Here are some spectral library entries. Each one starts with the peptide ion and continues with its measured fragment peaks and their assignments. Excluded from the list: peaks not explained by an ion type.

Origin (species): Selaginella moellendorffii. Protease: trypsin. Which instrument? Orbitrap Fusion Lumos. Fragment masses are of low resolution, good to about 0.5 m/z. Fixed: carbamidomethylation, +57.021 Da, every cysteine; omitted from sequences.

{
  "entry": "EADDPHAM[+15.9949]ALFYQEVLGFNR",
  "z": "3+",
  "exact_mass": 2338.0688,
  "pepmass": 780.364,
  "MZ": [436.4,493.4,494.5,606.5,607.6,705.6,753.3,809.2,818.2,834.7,835.6,858.7,867.8,924.3,936.5,952.9,955.4,962.7,1017.2,1026.4,1083.5,1214.8],
  "rel": [13,69,18,35,11,21,20,27,27,15,10,36,60,100,8,26,22,12,9,20,12,6],
  "ann": ["y3+","y4+","y4+ isotope","y5+","y5+ isotope","y6+","b13++","b14-H2O++","b14++","y7+","y7+ isotope","b15-H2O++","b15++","b16++","b9-H2O+","b17++","y16++","y8+","b18-H2O++","b18++","b19++","b11+"]
}
Estimated confidence: confident, 99%

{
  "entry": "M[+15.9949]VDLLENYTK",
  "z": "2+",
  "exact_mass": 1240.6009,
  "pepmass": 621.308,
  "MZ": [247.2,362.2,475.4,525.5,570.4,588.5,612.1,654.6,655.6,717.6,767.6,880.7,995.7,996.7,1095.8],
  "rel": [14,21,15,27,11,24,93,56,15,11,33,23,100,55,17],
  "ann": ["b2+","b3+","b4+","y4+","b5-H2O+","b5+","p-H2O++","y5+","y5+ isotope","b6+","y6+","y7+","y8+","y8+ isotope","b9+"]
}
Estimated confidence: confident, 99%

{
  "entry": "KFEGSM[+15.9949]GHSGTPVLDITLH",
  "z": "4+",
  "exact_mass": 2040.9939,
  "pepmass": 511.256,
  "MZ": [356.4,370.3,371.4,411.9,482.6,549.4,568.5,598.5,599.5,666.6,711.6,712.5,723.2,780.8],
  "rel": [14,9,2,11,22,5,14,26,8,100,15,7,15,19],
  "ann": ["y6++","y3+","y3+ isotope","b12+++","b14+++","b5+","b11++","y5+","y5+ isotope","b13++","y6+","y6+ isotope","b14++","b15++"]
}
Estimated confidence: confident, 99%

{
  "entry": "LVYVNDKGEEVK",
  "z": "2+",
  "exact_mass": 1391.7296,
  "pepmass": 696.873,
  "MZ": [591.1,804.7,918.7,919.7,1017.9,1018.8,1147.8,1148.9,1180.9,1181.9,1247.0],
  "rel": [100,12,38,19,21,23,23,6,25,24,12],
  "ann": ["y10++","y7+","y8+","y8+ isotope","y9+","b9+","b10+","b10+ isotope","y10+","y10+ isotope","b11+"]
}
Estimated confidence: confident, 99%

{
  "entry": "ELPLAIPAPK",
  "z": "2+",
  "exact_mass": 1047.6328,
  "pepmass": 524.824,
  "MZ": [244.2,315.2,404.0,412.4,506.3,516.1,596.5,619.5,620.6,734.5,806.7,807.8],
  "rel": [3,2,100,11,13,46,5,11,5,2,18,11],
  "ann": ["y2+","y3+","y8++","y4+","b5-H2O+","p-H2O++","y6+","b6-H2O+","b6-H2O+ isotope","b7+","y8+","y8+ isotope"]
}
Estimated confidence: confident, 99%